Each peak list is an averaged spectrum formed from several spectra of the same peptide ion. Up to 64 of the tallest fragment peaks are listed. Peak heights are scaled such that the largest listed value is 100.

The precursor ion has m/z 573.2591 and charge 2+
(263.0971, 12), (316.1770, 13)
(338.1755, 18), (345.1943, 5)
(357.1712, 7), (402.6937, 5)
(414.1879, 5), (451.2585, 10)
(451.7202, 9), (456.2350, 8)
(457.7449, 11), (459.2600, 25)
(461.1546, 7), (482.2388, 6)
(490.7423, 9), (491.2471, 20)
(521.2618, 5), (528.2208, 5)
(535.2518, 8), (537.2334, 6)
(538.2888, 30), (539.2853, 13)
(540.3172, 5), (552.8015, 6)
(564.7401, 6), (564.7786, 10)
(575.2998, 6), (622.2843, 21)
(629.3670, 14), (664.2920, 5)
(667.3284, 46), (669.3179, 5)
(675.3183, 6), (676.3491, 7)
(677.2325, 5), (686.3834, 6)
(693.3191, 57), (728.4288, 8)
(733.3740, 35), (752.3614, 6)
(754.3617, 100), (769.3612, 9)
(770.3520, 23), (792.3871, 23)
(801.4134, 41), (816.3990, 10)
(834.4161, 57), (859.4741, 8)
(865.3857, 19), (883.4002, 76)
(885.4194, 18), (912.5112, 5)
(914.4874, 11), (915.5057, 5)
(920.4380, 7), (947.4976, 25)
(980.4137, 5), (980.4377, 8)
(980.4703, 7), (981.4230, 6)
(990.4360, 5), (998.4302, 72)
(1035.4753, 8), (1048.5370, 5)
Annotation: {"b2": 263.0971, "y2": 338.1755, "y3": 451.2585, "b4-H2O": 461.1546, "y4-NH3": 521.2618, "y4": 538.2888, "y4 iso1": 539.2853, "precursor-NH3^2+": 564.7401, "y5": 667.3284, "b6-H2O": 677.2325, "y6": 754.3617, "y7-H2O": 865.3857, "y7": 883.4002, "y8-H2O": 980.4137, "y8-H2O iso1": 981.4230, "y8": 998.4302}
Top candidate: FDESESIYR
Match confidence: 99%
Other contenders: none found
PTMs: none
Elemental formula: C50H72N12O19

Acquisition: The biological material was derived from Zea mays. Fragmented using CID.